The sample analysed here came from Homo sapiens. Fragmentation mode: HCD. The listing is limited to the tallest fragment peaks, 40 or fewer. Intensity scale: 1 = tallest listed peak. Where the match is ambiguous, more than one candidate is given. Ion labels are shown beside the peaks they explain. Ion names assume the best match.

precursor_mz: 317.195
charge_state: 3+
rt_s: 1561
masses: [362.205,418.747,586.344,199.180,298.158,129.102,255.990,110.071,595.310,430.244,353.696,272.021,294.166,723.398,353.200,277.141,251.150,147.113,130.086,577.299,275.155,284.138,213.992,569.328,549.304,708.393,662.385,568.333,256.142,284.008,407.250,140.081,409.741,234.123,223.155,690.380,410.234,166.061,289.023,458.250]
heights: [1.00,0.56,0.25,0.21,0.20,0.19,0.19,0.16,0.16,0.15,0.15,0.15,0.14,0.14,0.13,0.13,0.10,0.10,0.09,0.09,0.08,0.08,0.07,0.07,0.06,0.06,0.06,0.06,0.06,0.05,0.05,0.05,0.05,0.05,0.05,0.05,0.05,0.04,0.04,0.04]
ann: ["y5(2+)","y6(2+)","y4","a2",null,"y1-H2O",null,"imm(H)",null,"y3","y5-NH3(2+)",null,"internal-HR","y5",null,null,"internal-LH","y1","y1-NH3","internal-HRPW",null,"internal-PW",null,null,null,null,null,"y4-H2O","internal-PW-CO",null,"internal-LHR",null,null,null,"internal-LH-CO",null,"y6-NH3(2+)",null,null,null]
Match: ILHRPWK (prob. 0.99)
Elemental formula: C46H72N14O8
Taxon: Homo sapiens
Observed mass: 948.563 Da
Residues the ladder does not order: P5-W6